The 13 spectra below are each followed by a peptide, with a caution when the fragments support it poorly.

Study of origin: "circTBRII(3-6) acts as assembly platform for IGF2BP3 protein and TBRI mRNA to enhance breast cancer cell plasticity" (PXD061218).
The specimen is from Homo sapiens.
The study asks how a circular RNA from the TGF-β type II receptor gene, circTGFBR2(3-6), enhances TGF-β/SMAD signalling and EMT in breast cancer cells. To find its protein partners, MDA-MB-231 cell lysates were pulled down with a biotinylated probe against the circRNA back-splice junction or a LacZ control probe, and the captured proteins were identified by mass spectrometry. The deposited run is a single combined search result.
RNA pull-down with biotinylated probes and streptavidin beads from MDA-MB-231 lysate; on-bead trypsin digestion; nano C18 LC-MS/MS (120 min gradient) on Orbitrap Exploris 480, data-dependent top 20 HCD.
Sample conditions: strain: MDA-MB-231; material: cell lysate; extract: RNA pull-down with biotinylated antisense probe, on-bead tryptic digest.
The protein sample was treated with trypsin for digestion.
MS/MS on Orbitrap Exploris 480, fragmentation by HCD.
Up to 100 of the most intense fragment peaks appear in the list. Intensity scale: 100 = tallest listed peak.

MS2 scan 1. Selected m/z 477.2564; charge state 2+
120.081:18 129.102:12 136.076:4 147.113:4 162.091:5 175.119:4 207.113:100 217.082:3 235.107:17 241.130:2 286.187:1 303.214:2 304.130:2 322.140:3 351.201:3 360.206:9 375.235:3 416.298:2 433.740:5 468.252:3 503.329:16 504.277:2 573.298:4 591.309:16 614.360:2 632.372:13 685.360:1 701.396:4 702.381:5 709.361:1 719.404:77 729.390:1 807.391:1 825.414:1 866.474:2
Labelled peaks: 147.113 [y1], 303.214 [y2], 416.298 [y3], 503.329 [y4], 632.372 [y5], 719.404 [y6], 360.206 [y6(2+)], 866.474 [y7], 433.740 [y7(2+)], 235.107 [b2], 322.140 [b3], 807.391 [b7], 129.102 [y1-18], 286.187 [y2-17], 614.360 [y5-18], 701.396 [y6-18], 702.381 [y6-17], 351.201 [y6-18(2+)], 304.130 [b3-18], 207.113 [a2], 468.252 [prec-18(2+)], 217.082 [int. SE], 120.081 [imm(F)]
Likeliest peptide: SFSESLRK 99%
Precursor error: +0.5 ppm
Backbone bonds with an ion: 7 of 7
Organism: Homo sapiens
Measured neutral mass: 952.498 Da
Specificity: one end was not made by the enzyme

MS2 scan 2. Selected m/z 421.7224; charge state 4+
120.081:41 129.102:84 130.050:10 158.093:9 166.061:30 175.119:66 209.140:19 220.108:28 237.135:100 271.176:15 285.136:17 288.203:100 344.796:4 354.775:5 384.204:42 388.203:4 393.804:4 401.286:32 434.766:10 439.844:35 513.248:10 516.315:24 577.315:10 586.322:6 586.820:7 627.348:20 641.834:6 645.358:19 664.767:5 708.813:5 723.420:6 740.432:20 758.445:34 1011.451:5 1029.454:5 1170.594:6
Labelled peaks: no assignments
Likeliest peptide: none found
Measured neutral mass: 1682.860 Da

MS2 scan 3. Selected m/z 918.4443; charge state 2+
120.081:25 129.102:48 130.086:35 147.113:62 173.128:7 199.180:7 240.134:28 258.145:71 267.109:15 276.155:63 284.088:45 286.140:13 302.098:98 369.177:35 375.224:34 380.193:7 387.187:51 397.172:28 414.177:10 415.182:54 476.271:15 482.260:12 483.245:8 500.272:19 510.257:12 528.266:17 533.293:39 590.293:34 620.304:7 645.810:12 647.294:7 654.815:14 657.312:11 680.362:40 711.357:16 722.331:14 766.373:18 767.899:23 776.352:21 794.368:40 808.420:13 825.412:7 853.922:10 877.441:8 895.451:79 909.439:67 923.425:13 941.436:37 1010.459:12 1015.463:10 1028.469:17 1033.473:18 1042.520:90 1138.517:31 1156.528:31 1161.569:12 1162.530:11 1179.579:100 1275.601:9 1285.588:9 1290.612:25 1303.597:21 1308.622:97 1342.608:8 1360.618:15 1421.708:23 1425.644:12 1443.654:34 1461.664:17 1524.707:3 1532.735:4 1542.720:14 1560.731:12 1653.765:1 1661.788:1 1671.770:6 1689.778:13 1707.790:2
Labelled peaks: 147.113 [y1], 276.155 [y2], 375.224 [y3], 476.271 [y4], 533.293 [y5], 680.362 [y6], 808.420 [y7], 895.451 [y8], 1042.520 [y9], 1179.579 [y10], 590.293 [y10(2+)], 1308.622 [y11], 654.815 [y11(2+)], 1421.708 [y12], 711.357 [y12(2+)], 767.899 [y13(2+)], 825.412 [y14(2+)], 853.922 [y15(2+)], 302.098 [b3], 415.182 [b4], 528.266 [b5], 657.312 [b6], 794.368 [b7], 941.436 [b8], 1028.469 [b9], 1156.528 [b10], 1303.597 [b11], 1360.618 [b12], 1461.664 [b13], 1560.731 [b14], 1689.778 [b15], 129.102 [y1-18], 130.086 [y1-17], 258.145 [y2-18], 877.441 [y8-18], 1161.569 [y10-18], 1290.612 [y11-18], 645.810 [y11-18(2+)], 284.088 [b3-18], 397.172 [b4-18], 510.257 [b5-18], 776.352 [b7-18], 923.425 [b8-18], 1010.459 [b9-18], 1138.517 [b10-18], 1285.588 [b11-18], 1342.608 [b12-18], 1443.654 [b13-18], 722.331 [b13-18(2+)], 1542.720 [b14-18], 1671.770 [b15-18], 387.187 [a4], 500.272 [a5], 766.373 [a7], 1275.601 [a11], 1532.735 [a14], 1661.788 [a15], 909.439 [prec-18(2+)], 267.109 [int. EH], 286.140 [int. GDL], 380.193 [int. IEH], 414.177 [int. EHF], 120.081 [imm(F)]
Likeliest peptide: EGDLIEHFSQFGTVEK 99%
Precursor error: +0.2 ppm
Backbone bonds with an ion: 15 of 15
Organism: Homo sapiens
Measured neutral mass: 1834.874 Da
Specificity: one end was not made by the enzyme

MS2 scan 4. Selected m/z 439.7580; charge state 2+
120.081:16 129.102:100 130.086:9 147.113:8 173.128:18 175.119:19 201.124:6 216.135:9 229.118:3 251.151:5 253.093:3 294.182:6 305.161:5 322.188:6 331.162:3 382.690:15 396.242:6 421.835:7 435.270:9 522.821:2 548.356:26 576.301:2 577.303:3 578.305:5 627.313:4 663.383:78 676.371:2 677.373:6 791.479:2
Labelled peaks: 175.119 [y1], 322.188 [y2], 435.270 [y3], 548.356 [y4], 663.383 [y5], 791.479 [y6], 396.242 [y6(2+)], 216.135 [b2], 331.162 [b3], 305.161 [y2-17], 201.124 [int. DL-28], 229.118 [int. DL], 120.081 [imm(F)]
Likeliest peptide: SKDLLFR 99%
Precursor error: -0.8 ppm
Backbone bonds with an ion: 6 of 6
Organism: Bos taurus
Measured neutral mass: 877.501 Da
Specificity: one end was not made by the enzyme

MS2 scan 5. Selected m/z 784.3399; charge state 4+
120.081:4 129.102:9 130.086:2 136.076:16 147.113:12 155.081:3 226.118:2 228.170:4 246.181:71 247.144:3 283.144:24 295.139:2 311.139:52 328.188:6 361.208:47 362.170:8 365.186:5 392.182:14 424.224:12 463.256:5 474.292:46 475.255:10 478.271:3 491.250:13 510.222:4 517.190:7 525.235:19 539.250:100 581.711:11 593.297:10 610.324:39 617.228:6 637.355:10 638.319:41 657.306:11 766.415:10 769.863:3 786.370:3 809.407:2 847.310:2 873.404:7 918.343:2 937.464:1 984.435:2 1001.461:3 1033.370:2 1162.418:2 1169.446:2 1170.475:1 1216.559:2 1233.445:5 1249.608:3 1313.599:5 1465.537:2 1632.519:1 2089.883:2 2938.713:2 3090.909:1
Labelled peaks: 147.113 [y1], 510.222 [y4], 786.370 [y6], 873.404 [y7], 1001.461 [y8], 1216.559 [y10], 1313.599 [y11], 657.306 [y11(2+)], 769.863 [y14(2+)], 847.310 [b7], 918.343 [b8], 1033.370 [b9], 517.190 [b9(2+)], 1162.418 [b10], 581.711 [b10(2+)], 1233.445 [b11], 617.228 [b11(2+)], 129.102 [y1-18], 130.086 [y1-17], 809.407 [y7-64], 937.464 [y8-64], 984.435 [y8-17], 1249.608 [y11-64], 1465.537 [b13-18], 136.076 [imm(Y)]
Likeliest peptide: NSM(diox)HVDMADEAYSIGPAPSQQSYLSM(ox)EK 20%; alternatively NSMHVDM(diox)ADEAYSIGPAPSQQSYLSM(ox)EK 15%; alternatively something unlisted 65%
Measured neutral mass: 3133.330 Da

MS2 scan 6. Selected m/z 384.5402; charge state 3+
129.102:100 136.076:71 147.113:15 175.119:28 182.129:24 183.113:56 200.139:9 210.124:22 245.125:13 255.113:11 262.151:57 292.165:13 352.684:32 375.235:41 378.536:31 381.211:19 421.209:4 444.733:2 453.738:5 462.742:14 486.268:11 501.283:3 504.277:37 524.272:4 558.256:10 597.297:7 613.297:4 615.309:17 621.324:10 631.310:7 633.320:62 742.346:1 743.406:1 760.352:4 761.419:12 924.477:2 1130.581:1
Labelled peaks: 175.119 [y1], 262.151 [y2], 375.235 [y3], 504.277 [y4], 633.320 [y5], 761.419 [y6], 381.211 [y6(2+)], 924.477 [y7], 462.742 [y7(2+)], 245.125 [y2-17], 486.268 [y4-18], 615.309 [y5-18], 743.406 [y6-18], 453.738 [y7-18(2+)], 210.124 [b2-18], 501.283 [b4-18], 631.310 [b5-17], 760.352 [b6-17], 200.139 [a2], 378.536 [prec-18(3+)], 292.165 [int. YK], 421.209 [int. YKE], 136.076 [imm(Y)]
Likeliest peptide: QVYKEEISR 99%
Precursor error: +0.5 ppm
Backbone bonds with an ion: 7 of 8
Organism: Homo sapiens
Measured neutral mass: 1150.599 Da
Specificity: one end was not made by the enzyme

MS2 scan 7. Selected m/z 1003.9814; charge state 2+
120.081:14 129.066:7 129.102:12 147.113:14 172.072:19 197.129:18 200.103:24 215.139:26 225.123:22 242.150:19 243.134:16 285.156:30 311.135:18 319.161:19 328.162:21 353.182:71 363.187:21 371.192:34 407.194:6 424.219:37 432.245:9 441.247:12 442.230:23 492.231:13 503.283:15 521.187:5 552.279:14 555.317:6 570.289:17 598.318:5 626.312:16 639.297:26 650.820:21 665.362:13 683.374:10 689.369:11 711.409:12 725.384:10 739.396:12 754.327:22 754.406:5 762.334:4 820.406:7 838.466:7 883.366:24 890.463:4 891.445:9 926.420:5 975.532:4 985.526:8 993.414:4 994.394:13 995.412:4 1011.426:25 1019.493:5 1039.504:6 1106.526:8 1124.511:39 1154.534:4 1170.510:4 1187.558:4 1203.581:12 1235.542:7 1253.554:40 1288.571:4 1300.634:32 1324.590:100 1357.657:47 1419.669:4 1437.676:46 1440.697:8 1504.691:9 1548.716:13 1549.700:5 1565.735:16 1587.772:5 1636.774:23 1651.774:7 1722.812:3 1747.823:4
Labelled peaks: no assignments
Likeliest peptide: unidentified
Measured neutral mass: 2005.948 Da

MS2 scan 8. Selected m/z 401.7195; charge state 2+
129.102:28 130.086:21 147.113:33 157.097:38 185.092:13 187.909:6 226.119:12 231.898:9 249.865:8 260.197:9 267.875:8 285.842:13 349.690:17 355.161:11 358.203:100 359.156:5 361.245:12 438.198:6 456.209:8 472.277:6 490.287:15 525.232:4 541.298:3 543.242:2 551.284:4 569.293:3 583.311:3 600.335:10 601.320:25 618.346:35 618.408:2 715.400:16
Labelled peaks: 147.113 [y1], 260.197 [y2], 361.245 [y3], 490.287 [y4], 618.346 [y5], 715.400 [y6], 358.203 [y6(2+)], 185.092 [b2], 543.242 [b5], 129.102 [y1-18], 130.086 [y1-17], 472.277 [y4-18], 600.335 [y5-18], 601.320 [y5-17], 349.690 [y6-17(2+)], 525.232 [b5-18], 157.097 [a2], 226.119 [int. PQ], 355.161 [int. PQE], 359.156 [int. QET], 456.209 [int. PQET], 569.293 [int. PQETL]
Likeliest peptide: SPQETLK 99%
Precursor error: +1.5 ppm
Backbone bonds with an ion: 6 of 6
Organism: Homo sapiens
Measured neutral mass: 801.424 Da
Specificity: one end was not made by the enzyme

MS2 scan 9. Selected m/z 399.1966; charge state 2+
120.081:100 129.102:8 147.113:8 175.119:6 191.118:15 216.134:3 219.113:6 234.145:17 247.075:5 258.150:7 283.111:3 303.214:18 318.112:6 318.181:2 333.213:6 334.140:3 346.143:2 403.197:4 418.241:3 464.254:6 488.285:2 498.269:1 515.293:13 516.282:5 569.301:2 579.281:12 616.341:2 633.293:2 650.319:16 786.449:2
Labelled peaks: 147.113 [y1], 234.145 [y2], 333.213 [y3], 464.254 [y4], 579.281 [y5], 650.319 [y6], 219.113 [b2], 334.140 [b3], 129.102 [y1-18], 216.134 [y2-18], 633.293 [y6-17], 191.118 [a2], 247.075 [int. DM], 318.112 [int. ADM], 346.143 [int. DMV], 120.081 [imm(F)]
Likeliest peptide: FADMVSK 99%
Precursor error: -0.3 ppm
Backbone bonds with an ion: 6 of 6
Organism: Homo sapiens
Measured neutral mass: 796.379 Da
Specificity: one end was not made by the enzyme

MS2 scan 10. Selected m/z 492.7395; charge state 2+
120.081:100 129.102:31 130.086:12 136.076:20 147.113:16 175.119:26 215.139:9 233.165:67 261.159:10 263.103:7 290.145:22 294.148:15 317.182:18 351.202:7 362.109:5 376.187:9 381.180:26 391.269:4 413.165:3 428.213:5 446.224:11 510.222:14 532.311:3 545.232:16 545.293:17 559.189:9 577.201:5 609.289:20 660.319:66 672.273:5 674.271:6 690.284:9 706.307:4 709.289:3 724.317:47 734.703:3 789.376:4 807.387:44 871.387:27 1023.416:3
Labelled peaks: 147.113 [y1], 294.148 [y2], 381.180 [y3], 510.222 [y4], 609.289 [y5], 724.317 [y6], 871.387 [y7], 261.159 [b2], 376.187 [b3], 129.102 [y1-18], 130.086 [y1-17], 317.182 [y3-64], 446.224 [y4-64], 545.293 [y5-64], 660.319 [y6-64], 706.307 [y6-18], 807.387 [y7-64], 233.165 [a2], 263.103 [int. FD], 120.081 [imm(F)]
Likeliest peptide: IFDVESM(ox)K 99%
Precursor error: +1.1 ppm
Backbone bonds with an ion: 7 of 7
Organism: Homo sapiens
Measured neutral mass: 983.464 Da
Specificity: one end was not made by the enzyme

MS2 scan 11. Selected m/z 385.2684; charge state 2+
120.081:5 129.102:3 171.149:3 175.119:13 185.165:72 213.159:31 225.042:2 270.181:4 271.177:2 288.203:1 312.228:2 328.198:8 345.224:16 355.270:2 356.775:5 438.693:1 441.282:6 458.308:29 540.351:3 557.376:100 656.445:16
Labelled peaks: 175.119 [y1], 288.203 [y2], 345.224 [y3], 458.308 [y4], 557.376 [y5], 656.445 [y6], 213.159 [b2], 312.228 [b3], 271.177 [y2-17], 328.198 [y3-17], 441.282 [y4-17], 540.351 [y5-17], 185.165 [a2], 270.181 [int. VLG]
Likeliest peptide: LVVLGIR 99%
Precursor error: +0.1 ppm
Backbone bonds with an ion: 6 of 6
Organism: Homo sapiens
Measured neutral mass: 768.522 Da

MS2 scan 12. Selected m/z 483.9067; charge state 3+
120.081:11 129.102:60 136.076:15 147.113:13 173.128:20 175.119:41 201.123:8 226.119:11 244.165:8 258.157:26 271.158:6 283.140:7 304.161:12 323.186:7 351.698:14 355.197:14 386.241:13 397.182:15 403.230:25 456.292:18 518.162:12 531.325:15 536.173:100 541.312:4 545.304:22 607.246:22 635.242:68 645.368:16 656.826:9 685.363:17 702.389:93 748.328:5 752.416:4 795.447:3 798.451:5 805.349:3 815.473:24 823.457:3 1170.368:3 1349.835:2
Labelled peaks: 175.119 [y1], 304.161 [y2], 403.230 [y3], 531.325 [y4], 645.368 [y5], 323.186 [y5(2+)], 702.389 [y6], 351.698 [y6(2+)], 815.473 [y7], 656.826 [y12(2+)], 536.173 [b5], 635.242 [b6], 748.328 [b7], 805.349 [b8], 685.363 [y6-17], 798.451 [y7-17], 518.162 [b5-18], 607.246 [a6]
Likeliest peptide: HDGED(-h2o)VLGNKVER 35%; alternatively HD(-h2o)GEDVLGNKVER 30%; alternatively HDGE(-h2o)DVLGNKVER 25%
Organism: Homo sapiens
Measured neutral mass: 1448.698 Da

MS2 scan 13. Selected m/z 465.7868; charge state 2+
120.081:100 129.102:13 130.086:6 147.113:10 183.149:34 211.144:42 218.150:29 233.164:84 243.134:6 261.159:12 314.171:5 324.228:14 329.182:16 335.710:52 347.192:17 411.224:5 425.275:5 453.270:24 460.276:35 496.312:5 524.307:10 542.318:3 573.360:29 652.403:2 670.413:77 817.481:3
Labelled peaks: 147.113 [y1], 218.150 [y2], 347.192 [y3], 460.276 [y4], 573.360 [y5], 670.413 [y6], 335.710 [y6(2+)], 817.481 [y7], 261.159 [b2], 129.102 [y1-18], 130.086 [y1-17], 329.182 [y3-18], 652.403 [y6-18], 233.164 [a2], 183.149 [int. PL-28], 211.144 [int. PL], 243.134 [int. IE], 314.171 [int. IEA], 324.228 [int. PLI], 453.270 [int. PLIE], 524.307 [int. PLIEA], 120.081 [imm(F)]
Likeliest peptide: LFPLIEAK 99%
Precursor error: +0.5 ppm
Backbone bonds with an ion: 7 of 7
Organism: Homo sapiens
Measured neutral mass: 929.559 Da
Specificity: one end was not made by the enzyme